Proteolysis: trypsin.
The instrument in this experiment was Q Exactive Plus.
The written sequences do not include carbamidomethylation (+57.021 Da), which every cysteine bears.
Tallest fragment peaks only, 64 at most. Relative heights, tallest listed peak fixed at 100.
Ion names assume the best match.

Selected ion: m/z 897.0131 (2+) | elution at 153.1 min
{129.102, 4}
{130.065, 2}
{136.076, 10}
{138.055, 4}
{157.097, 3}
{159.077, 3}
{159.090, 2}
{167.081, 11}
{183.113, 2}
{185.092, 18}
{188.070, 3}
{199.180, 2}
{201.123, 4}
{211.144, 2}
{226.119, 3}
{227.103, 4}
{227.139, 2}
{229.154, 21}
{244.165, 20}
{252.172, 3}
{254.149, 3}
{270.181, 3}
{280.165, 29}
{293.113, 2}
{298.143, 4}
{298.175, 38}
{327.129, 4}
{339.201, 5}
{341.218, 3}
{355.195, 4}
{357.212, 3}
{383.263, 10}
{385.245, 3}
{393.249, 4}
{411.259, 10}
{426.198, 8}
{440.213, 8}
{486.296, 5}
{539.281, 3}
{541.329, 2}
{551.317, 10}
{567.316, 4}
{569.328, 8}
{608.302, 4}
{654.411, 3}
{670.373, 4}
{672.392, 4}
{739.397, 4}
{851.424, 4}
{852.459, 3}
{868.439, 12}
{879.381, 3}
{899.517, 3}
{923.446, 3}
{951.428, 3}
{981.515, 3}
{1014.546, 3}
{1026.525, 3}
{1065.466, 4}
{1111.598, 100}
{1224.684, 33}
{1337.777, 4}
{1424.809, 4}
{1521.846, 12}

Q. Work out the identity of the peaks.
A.
y2 +PK	244.165
y4 +LE	486.296
y6 +SV	672.392
y8 +NI	899.517
y9 +D	1014.546
y10 +P	1111.598
y11 +L	1224.684
y12 +I	1337.777
y13 +S	1424.809
y14 +P	1521.846
b2 +TG	159.077
b6	569.328
y1-H2O	129.102
y2-NH3	227.139
y3-H2O	355.195
b3-H2O	254.149
b6-H2O	551.317
int. PS-CO	157.097
int. PS-H2O	167.081
int. SI-H2O	183.113
int. PS	185.092
int. SI	201.123
int. LP	211.144
int. EP	227.103
int. LPS-H2O	280.165
int. LPS	298.175
int. PDN	327.129
int. LPSI	411.259
int. LPDN	440.213

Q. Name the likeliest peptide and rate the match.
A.
1) TGLPSILPDNISVLEPK [very likely, 90%]

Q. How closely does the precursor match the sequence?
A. Calculation gives m/z 897.0064, hence an error of +7.5 ppm.

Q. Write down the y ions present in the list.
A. y2, y4, y6, y8, y9, y10, y11, y12, y13 and y14.

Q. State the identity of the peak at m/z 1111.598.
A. m/z 1111.598 = y10; the last 10 residues (PDNISVLEPK), charge 1+.